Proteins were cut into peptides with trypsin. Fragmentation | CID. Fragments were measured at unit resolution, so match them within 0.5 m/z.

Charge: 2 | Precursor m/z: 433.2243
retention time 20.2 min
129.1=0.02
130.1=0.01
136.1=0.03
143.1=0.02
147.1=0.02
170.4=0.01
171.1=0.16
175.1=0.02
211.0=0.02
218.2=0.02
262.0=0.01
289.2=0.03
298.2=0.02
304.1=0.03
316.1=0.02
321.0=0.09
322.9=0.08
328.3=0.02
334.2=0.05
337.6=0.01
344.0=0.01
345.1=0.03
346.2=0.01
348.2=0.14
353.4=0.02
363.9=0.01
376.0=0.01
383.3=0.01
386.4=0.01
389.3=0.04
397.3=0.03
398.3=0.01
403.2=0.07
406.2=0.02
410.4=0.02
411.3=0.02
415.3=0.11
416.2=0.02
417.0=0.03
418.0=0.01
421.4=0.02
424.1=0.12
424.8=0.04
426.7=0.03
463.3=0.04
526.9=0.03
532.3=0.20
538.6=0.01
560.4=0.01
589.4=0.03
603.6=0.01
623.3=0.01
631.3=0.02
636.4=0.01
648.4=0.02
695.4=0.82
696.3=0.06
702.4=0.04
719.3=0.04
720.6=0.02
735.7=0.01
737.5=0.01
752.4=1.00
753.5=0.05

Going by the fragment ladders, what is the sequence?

Precursor m/z 433.2243 at 2+ works out to 864.434 Da neutral mass.

Take water plus a proton (19.018) as the start and read the y series from the C-terminus:
y1 147.1: +128.1 = K/Q
y2 218.2: +71.1 = A
y3 289.2: +71.0 = A
y4 403.2: +114.0 = N
y5 532.3: +129.1 = E
y6 695.4: +163.1 = Y
y7 752.4: +57.0 = G
From the end of the y ladder to the whole peptide (MH+): 113.0 = L/I

b series, reading in from the N-terminus, initial value a proton (1.007):
b2 171.1: +170.1 = a mass that would fit A + V, or G + L/I
b3 334.2: +163.1 = Y
b4 463.3: +129.1 = E
b6 648.4: +185.1 = a mass that would fit A + N, or G + K/Q
b7 719.3: +70.9 = A
End of the b ladder to MH+ - H2O: 128.1 = K/Q

The spectrum matches IGYENAAK, whose calculated mass is 864.434 Da. The masses do not tell L from I or K from Q, so that choice is not read from the ladders.

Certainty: 99%
Peak identities: immonium Y at 136.1; a2 at 143.1; y1 at 147.1; b2 at 171.1; y2 at 218.2; y3 at 289.2; b3 at 334.2; y6^2 at 348.2; y4 at 403.2; parent-H2O^2 at 424.1; b4 at 463.3; y5 at 532.3; b6 at 648.4; y6 at 695.4; y6 13C at 696.3; b7-NH3 at 702.4; b7 at 719.3; y7 at 752.4; y7 13C at 753.5